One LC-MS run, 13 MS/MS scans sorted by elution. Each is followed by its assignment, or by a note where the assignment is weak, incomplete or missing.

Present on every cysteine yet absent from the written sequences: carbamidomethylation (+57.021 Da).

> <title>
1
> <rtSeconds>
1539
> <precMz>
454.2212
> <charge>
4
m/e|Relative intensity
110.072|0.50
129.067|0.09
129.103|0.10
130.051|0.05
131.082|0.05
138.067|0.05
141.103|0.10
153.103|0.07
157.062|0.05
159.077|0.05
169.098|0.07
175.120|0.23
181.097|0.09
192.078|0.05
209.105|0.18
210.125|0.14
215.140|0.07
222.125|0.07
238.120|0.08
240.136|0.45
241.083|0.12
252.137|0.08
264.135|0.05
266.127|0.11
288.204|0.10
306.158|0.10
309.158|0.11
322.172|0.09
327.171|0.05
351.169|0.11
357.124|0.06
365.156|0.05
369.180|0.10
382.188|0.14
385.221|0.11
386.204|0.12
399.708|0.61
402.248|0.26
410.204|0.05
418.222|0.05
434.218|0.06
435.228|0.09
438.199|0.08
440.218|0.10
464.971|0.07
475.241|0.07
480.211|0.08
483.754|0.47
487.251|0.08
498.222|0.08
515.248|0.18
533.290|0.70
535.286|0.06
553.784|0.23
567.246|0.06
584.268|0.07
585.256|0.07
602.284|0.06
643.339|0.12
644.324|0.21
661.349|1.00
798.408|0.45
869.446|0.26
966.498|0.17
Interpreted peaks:
m/z 175.120: y1
m/z 288.204: y2
m/z 402.248: y3
m/z 533.290: y4
m/z 661.349: y5
m/z 798.408: y6
m/z 399.708: y6++
m/z 869.446: y7
m/z 435.228: y7++
m/z 966.498: y8
m/z 483.754: y8++
m/z 130.051: b1
m/z 385.221: y3-NH3
m/z 644.324: y5-NH3
m/z 475.241: y8-NH3++
m/z 553.784: y10-H2O++
m/z 240.136: b2-H2O
m/z 369.180: b3-H2O
m/z 498.222: b4-H2O
m/z 585.256: b5-H2O
m/z 365.156: b7-H2O++
m/z 131.082: internal GT-CO
m/z 141.103: internal PA-CO
m/z 159.077: internal GT
m/z 169.098: internal PA
m/z 209.105: internal AH
m/z 266.127: internal HQ
m/z 306.158: internal PAH
m/z 434.218: internal PAHQ
m/z 110.072: H immonium
Candidate: (ac)-SKEESSGTPAHQMNLR
Chance of being right: 99%

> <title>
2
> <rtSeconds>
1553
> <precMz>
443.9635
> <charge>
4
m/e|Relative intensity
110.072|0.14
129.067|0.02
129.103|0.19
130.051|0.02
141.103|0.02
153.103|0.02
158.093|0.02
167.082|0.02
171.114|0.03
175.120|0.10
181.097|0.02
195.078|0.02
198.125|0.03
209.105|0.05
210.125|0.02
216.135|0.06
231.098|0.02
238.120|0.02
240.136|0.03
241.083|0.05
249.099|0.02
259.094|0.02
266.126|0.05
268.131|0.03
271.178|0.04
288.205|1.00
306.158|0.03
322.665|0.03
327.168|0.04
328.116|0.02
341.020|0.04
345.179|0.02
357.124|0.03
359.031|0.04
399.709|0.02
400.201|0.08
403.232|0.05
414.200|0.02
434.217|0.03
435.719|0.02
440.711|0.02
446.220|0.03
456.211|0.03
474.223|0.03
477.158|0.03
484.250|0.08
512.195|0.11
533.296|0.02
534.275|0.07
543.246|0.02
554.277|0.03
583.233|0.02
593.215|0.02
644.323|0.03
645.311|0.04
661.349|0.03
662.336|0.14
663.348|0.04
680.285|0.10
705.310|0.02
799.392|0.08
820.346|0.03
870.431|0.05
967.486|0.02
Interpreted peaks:
m/z 175.120: y1
m/z 288.205: y2
m/z 403.232: y3
m/z 534.275: y4
m/z 662.336: y5
m/z 799.392: y6
m/z 400.201: y6++
m/z 870.431: y7
m/z 435.719: y7++
m/z 967.486: y8
m/z 484.250: y8++
m/z 216.135: b2
m/z 345.179: b3
m/z 474.223: b4
m/z 705.310: b7
m/z 158.093: y1-NH3
m/z 271.178: y2-NH3
m/z 645.311: y5-NH3
m/z 554.277: y10-H2O++
m/z 198.125: b2-H2O
m/z 327.168: b3-H2O
m/z 456.211: b4-H2O
m/z 543.246: b5-H2O
m/z 209.105: internal AH
m/z 231.098: internal EE-CO
m/z 241.083: internal EE-H2O
m/z 259.094: internal EE
m/z 266.126: internal HQ
m/z 306.158: internal PAH
m/z 434.217: internal PAHQ
m/z 512.195: internal HQMN(deam)
m/z 680.285: internal PAHQMN(deam)
m/z 110.072: H immonium
Candidate: SKEESSGTPAHQMN(deam)LR
Chance of being right: 99%

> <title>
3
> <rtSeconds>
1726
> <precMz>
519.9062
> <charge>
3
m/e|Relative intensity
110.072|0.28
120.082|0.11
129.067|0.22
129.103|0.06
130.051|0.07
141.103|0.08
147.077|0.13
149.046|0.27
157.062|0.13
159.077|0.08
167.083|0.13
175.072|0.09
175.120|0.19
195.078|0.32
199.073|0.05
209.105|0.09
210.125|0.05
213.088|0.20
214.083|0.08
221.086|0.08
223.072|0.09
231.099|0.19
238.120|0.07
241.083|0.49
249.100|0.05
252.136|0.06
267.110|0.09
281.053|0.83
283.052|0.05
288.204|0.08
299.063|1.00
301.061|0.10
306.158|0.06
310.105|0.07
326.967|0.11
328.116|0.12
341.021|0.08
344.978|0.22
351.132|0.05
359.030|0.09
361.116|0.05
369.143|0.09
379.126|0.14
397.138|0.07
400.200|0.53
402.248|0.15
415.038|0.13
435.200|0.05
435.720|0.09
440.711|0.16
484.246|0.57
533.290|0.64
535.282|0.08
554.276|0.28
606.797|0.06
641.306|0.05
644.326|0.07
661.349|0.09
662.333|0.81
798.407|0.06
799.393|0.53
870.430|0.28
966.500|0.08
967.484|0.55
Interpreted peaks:
m/z 175.120: y1
m/z 288.204: y2
m/z 402.248: y3
m/z 533.290: y4
m/z 662.333: y5
m/z 799.393: y6
m/z 400.200: y6++
m/z 870.430: y7
m/z 435.720: y7++
m/z 967.484: y8
m/z 484.246: y8++
m/z 606.797: y11++
m/z 554.276: y10-H2O++
m/z 641.306: y12-H2O++
m/z 241.083: b2-H2O
m/z 328.116: b3-H2O
m/z 231.099: a2
m/z 147.077: internal SS-CO
m/z 157.062: internal SS-H2O
m/z 159.077: internal GT
m/z 175.072: internal SS
m/z 209.105: internal AH
m/z 267.110: internal HQ(deam)
m/z 306.158: internal PAH
m/z 435.200: internal PAHQ(deam)
m/z 110.072: H immonium
Candidate: EESSGTPAHQ(deam)MNLR
Chance of being right: 99%

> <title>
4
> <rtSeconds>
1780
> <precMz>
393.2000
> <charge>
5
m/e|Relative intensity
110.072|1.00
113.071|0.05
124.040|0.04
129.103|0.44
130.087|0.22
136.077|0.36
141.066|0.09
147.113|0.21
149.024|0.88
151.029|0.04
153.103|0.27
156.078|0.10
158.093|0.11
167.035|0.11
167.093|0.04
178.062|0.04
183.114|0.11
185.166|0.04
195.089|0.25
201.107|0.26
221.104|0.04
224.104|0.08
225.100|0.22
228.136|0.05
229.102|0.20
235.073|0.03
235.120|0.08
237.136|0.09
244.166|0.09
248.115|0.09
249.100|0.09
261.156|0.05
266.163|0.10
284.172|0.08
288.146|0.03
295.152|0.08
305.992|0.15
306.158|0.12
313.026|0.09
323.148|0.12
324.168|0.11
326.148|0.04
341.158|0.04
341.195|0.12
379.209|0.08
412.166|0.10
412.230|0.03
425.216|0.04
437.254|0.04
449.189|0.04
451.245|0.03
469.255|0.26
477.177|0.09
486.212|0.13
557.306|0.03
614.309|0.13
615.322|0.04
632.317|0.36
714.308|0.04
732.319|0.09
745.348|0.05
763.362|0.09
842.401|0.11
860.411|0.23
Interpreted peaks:
m/z 147.113: y1
m/z 284.172: y2
m/z 341.195: y3
m/z 412.230: y4
m/z 469.255: y5
m/z 632.317: y6
m/z 763.362: y7
m/z 860.411: y8
m/z 228.136: b2
m/z 129.103: y1-H2O
m/z 130.087: y1-NH3
m/z 266.163: y2-H2O
m/z 324.168: y3-NH3
m/z 323.148: internal GAGH
m/z 326.148: internal TSH
m/z 425.216: internal TSHV
m/z 437.254: internal SHVI
m/z 449.189: internal PMYG
m/z 110.072: H immonium
m/z 136.077: Y immonium
Candidate: INATSHVIQ(deam)HPMYGAGHK
Chance of being right: 70%
Other contenders: IN(deam)ATSHVIQHPMYGAGHK 30%
These differ only in where the modification sits.

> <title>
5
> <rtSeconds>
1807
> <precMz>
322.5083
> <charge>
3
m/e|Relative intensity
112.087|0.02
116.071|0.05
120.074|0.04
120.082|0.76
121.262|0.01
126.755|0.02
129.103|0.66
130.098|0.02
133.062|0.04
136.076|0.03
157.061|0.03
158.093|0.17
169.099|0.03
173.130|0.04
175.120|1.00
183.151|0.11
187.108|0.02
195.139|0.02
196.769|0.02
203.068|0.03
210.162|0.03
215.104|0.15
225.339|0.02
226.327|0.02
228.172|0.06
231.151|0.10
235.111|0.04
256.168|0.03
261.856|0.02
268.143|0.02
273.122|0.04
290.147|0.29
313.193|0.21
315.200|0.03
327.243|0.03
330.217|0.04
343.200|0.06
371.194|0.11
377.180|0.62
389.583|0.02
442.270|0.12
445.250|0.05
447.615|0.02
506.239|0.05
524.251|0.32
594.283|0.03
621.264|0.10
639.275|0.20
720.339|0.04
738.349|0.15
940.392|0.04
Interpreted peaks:
m/z 175.120: y1
m/z 290.147: y2
m/z 377.180: y3
m/z 524.251: y4
m/z 639.275: y5
m/z 738.349: y6
m/z 228.172: b2
m/z 327.243: b3
m/z 442.270: b4
m/z 158.093: y1-NH3
m/z 273.122: y2-NH3
m/z 506.239: y4-H2O
m/z 621.264: y5-H2O
m/z 720.339: y6-H2O
m/z 210.162: b2-H2O
m/z 187.108: internal VN(deam)-CO
m/z 203.068: internal SD
m/z 215.104: internal VN(deam)
m/z 235.111: internal FS
m/z 343.200: internal KVN(deam)
m/z 112.087: R-NH3 immonium
m/z 120.082: F immonium
Candidate: VKVN(deam)FSDR
Chance of being right: 98%

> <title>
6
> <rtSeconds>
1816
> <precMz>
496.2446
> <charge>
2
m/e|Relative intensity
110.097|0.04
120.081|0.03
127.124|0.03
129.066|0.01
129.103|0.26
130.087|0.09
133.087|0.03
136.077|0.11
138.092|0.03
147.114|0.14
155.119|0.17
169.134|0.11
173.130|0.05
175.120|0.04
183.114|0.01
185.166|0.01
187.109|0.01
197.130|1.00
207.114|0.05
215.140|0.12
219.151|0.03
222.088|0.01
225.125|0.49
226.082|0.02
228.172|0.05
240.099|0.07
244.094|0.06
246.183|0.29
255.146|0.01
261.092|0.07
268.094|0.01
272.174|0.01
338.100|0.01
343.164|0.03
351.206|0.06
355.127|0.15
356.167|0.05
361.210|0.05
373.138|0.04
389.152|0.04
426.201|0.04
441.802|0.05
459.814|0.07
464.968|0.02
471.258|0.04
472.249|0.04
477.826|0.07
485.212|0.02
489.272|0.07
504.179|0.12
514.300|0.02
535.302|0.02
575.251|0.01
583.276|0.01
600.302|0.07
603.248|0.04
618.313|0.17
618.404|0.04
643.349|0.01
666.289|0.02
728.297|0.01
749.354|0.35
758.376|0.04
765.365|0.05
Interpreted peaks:
m/z 147.114: y1
m/z 246.183: y2
m/z 361.210: y3
m/z 489.272: y4
m/z 618.313: y5
m/z 749.354: y6
m/z 129.103: y1-H2O
m/z 130.087: y1-NH3
m/z 228.172: y2-H2O
m/z 471.258: y4-H2O
m/z 600.302: y5-H2O
m/z 225.125: b2-H2O
m/z 356.167: b3-H2O
m/z 485.212: b4-H2O
m/z 728.297: b6-H2O
m/z 215.140: a2
m/z 343.164: internal QDV
m/z 355.127: internal EQD-H2O
m/z 373.138: internal EQD
m/z 389.152: internal MEQ
m/z 504.179: internal MEQD
Candidate: (ac)-SLMEQDVK
Chance of being right: 99%

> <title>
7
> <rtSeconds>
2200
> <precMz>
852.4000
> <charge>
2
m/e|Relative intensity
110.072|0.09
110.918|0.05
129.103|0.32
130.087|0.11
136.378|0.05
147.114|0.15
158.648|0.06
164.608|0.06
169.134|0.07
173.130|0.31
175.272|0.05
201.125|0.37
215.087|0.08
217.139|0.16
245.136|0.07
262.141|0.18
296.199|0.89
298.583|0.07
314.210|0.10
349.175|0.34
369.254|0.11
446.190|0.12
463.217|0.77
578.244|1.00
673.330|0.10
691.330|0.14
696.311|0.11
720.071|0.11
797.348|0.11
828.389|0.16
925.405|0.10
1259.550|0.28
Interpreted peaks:
m/z 147.114: y1
m/z 262.141: y2
m/z 349.175: y3
m/z 463.217: y4
m/z 578.244: y5
m/z 691.330: y6
m/z 828.389: y7
m/z 1259.550: y11
m/z 201.125: b2
m/z 314.210: b3
m/z 129.103: y1-H2O
m/z 130.087: y1-NH3
m/z 446.190: y4-NH3
m/z 925.405: y8-NH3
m/z 296.199: b3-H2O
m/z 173.130: a2
m/z 217.139: internal IM-CO
m/z 245.136: internal IM
m/z 110.072: H immonium
Candidate: LSIMTSENHLN(deam)NSDK
Chance of being right: 95%
Other contenders: LSIMTSENHLNN(deam)SDK 5%
These differ only in where the modification sits.

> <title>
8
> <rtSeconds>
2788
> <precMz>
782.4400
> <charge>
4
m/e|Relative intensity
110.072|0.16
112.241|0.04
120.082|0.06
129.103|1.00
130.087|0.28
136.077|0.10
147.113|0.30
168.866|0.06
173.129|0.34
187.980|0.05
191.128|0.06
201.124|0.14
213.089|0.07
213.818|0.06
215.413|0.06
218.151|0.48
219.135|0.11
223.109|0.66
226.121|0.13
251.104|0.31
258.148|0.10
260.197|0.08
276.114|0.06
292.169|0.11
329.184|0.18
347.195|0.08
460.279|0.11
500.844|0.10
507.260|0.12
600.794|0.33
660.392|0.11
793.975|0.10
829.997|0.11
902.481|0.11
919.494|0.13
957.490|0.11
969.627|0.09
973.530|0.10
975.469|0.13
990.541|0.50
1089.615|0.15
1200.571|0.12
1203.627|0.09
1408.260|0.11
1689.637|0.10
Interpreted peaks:
m/z 147.113: y1
m/z 218.151: y2
m/z 347.195: y3
m/z 460.279: y4
m/z 660.392: y6
m/z 919.494: y8
m/z 990.541: y9
m/z 1089.615: y10
m/z 1203.627: y11
m/z 292.169: b2
m/z 793.975: b13++
m/z 129.103: y1-H2O
m/z 130.087: y1-NH3
m/z 201.124: y2-NH3
m/z 329.184: y3-H2O
m/z 902.481: y8-NH3
m/z 110.072: H immonium
m/z 136.077: Y immonium
Candidate: KYKNKQITARILEAHQNVAQMSLIEAK picked at isotope +1
Chance of being right: 85%

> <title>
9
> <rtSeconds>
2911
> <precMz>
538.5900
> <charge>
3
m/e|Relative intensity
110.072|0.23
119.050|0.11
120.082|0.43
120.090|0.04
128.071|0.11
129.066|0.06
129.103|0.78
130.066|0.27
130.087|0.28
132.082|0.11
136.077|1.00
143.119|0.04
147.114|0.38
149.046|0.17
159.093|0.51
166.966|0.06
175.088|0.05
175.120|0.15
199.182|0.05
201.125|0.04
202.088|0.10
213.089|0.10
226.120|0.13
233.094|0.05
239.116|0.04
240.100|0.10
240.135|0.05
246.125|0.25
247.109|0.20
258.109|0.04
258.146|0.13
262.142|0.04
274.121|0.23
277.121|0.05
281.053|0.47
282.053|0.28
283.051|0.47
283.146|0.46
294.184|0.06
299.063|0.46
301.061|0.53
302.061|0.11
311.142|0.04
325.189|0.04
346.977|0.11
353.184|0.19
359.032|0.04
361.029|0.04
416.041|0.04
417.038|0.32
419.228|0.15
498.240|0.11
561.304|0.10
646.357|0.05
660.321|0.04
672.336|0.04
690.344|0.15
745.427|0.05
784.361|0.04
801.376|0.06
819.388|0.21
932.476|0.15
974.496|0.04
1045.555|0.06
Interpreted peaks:
m/z 147.114: y1
m/z 561.304: y4
m/z 690.344: y5
m/z 819.388: y6
m/z 932.476: y7
m/z 1045.555: y8
m/z 311.142: b2
m/z 129.103: y1-H2O
m/z 130.087: y1-NH3
m/z 258.146: y2-H2O
m/z 672.336: y5-H2O
m/z 801.376: y6-H2O
m/z 283.146: a2
m/z 120.082: F immonium
m/z 136.077: Y immonium
Candidate: YFEQ(deam)LLEEEREK
Chance of being right: 55%
Other contenders: YFEQLLEEEREK picked at isotope +1 35%
Deamidation and a 13C precursor both add about 1 Da.

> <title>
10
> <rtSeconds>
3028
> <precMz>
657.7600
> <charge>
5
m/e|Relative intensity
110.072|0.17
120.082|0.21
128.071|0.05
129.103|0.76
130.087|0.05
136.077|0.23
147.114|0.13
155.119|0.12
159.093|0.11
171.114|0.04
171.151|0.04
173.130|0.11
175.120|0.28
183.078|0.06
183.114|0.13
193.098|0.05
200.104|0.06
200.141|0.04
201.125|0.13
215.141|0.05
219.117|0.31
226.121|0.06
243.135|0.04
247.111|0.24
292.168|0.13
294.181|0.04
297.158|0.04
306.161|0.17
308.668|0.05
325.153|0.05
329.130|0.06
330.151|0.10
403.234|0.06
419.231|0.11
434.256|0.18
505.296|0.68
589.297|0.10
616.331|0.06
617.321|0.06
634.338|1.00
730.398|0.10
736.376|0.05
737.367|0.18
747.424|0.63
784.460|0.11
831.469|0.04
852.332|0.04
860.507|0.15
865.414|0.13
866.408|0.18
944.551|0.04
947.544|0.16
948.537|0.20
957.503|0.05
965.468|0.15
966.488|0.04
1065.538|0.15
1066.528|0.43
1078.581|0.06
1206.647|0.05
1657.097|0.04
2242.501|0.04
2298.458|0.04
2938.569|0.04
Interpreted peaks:
m/z 175.120: y1
m/z 306.161: y2
m/z 434.256: y3
m/z 505.296: y4
m/z 634.338: y5
m/z 747.424: y6
m/z 860.507: y7
m/z 1078.581: y9
m/z 1206.647: y10
m/z 292.168: b2
m/z 947.544: b8
m/z 616.331: y5-H2O
m/z 308.668: y5-H2O++
m/z 730.398: y6-NH3
m/z 171.114: internal VA
m/z 173.130: internal SL-CO
m/z 183.114: internal SL-H2O
m/z 200.104: internal AQ
m/z 200.141: internal AK
m/z 201.125: internal SL
m/z 215.141: internal IT
m/z 243.135: internal LE
m/z 110.072: H immonium
m/z 136.077: Y immonium
Candidate: YKNKQITARILEAHQNVAQMSLIEAKMR
Chance of being right: 90%

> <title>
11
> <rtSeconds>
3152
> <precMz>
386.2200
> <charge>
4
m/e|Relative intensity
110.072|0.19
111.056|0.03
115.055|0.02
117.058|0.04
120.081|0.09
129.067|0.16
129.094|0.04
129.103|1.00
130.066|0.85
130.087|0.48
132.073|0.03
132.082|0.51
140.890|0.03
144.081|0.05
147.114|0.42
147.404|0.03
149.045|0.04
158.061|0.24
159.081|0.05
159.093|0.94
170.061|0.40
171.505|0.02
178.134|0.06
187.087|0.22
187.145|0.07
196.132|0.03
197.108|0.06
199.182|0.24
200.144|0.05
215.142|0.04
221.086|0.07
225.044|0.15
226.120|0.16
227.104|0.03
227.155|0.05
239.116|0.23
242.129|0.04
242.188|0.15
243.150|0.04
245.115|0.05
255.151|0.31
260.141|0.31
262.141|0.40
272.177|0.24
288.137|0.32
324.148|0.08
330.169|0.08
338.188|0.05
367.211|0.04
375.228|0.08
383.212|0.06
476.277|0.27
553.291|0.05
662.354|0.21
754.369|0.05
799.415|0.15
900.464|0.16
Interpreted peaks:
m/z 147.114: y1
m/z 262.141: y2
m/z 375.228: y3
m/z 476.277: y4
m/z 662.354: y5
m/z 799.415: y6
m/z 900.464: y7
m/z 288.137: b2
m/z 129.103: y1-H2O
m/z 130.087: y1-NH3
m/z 245.115: y2-NH3
m/z 383.212: b3-H2O
m/z 260.141: a2
m/z 330.169: internal TLD
m/z 367.211: internal KTH
m/z 553.291: internal KTHW
m/z 110.072: H immonium
m/z 159.093: W immonium
Candidate: TWLLKTHWTLDK
Chance of being right: 99%

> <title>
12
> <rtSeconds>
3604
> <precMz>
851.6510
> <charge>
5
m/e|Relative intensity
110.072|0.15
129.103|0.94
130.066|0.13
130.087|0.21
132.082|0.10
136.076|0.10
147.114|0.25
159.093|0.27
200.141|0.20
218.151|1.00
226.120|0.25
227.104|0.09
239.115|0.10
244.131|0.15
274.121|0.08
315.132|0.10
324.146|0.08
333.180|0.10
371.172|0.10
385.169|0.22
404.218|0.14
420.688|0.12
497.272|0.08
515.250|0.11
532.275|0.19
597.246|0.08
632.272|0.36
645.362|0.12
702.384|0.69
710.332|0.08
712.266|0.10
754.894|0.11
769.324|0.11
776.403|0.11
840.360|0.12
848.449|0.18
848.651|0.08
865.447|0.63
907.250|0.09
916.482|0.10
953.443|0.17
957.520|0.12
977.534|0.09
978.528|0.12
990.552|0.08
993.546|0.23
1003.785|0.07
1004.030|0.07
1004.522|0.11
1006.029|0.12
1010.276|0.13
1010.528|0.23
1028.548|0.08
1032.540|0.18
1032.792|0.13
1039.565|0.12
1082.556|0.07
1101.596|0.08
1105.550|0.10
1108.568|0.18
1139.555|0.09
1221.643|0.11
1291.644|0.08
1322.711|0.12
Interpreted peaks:
m/z 147.114: y1
m/z 218.151: y2
m/z 333.180: y3
m/z 404.218: y4
m/z 532.275: y5
m/z 645.362: y6
m/z 702.384: y7
m/z 865.447: y8
m/z 993.546: y9
m/z 497.272: y9++
m/z 1108.568: y10
m/z 1221.643: y11
m/z 1322.711: y12
m/z 754.894: y13++
m/z 244.131: b2
m/z 632.272: b5
m/z 769.324: b6
m/z 385.169: b6++
m/z 840.360: b7
m/z 420.688: b7++
m/z 953.443: b8
m/z 129.103: y1-H2O
m/z 130.087: y1-NH3
m/z 200.141: y2-H2O
m/z 515.250: y5-NH3
m/z 226.120: b2-H2O
m/z 227.104: b2-NH3
m/z 239.115: internal TH
m/z 274.121: internal WS
m/z 315.132: internal QAD
m/z 324.146: internal HW
m/z 110.072: H immonium
m/z 136.076: Y immonium
m/z 159.093: W immonium
Candidate: KDWSDHALWWEKKRTWLLKTHWTLDKYGIQADAK
Chance of being right: 99%

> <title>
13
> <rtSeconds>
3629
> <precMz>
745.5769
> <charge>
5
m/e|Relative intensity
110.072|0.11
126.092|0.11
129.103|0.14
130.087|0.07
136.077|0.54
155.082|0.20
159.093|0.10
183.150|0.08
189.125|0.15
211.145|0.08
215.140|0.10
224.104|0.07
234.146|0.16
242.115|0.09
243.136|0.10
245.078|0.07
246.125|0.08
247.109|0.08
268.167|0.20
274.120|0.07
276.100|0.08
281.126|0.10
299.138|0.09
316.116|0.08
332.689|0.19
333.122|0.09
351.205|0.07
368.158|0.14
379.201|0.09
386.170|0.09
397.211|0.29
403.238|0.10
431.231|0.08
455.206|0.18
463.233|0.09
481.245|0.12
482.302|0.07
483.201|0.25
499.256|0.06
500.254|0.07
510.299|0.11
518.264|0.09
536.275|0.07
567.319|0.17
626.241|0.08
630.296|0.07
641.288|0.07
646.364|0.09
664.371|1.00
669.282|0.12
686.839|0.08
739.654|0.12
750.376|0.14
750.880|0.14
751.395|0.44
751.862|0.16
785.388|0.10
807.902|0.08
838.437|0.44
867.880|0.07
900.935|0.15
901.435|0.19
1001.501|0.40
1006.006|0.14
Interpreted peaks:
m/z 234.146: y2
m/z 397.211: y3
m/z 510.299: y4
m/z 567.319: y5
m/z 664.371: y6
m/z 332.689: y6++
m/z 838.437: y8
m/z 1001.501: y9
m/z 750.376: y15++
m/z 129.103: b2++
m/z 630.296: b11++
m/z 686.839: b12++
m/z 807.902: b14++
m/z 900.935: b16++
m/z 1006.006: b18++
m/z 130.087: y1-NH3
m/z 379.201: y3-H2O
m/z 646.364: y6-H2O
m/z 155.082: internal GP
m/z 183.150: internal PL-CO
m/z 211.145: internal PL
m/z 215.140: internal IT
m/z 224.104: internal PGS-H2O
m/z 242.115: internal PGS
m/z 243.136: internal LE
m/z 245.078: internal ED
m/z 268.167: internal GPL
m/z 299.138: internal PGSG
m/z 316.116: internal DEA
m/z 386.170: internal PGSGS
m/z 431.231: internal PGLY
m/z 499.256: internal PGSGSI
m/z 518.264: internal PGLYS
m/z 136.077: Y immonium
m/z 750.880: y15++ isotope
m/z 901.435: b16++ isotope
Candidate: KKLDDQSEDEALELEGPLITPGSGSIYSSPGLYSK
Chance of being right: 90%

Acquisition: Sample origin: Homo sapiens. Cleavage enzyme: trypsin. Ions fragmented via HCD.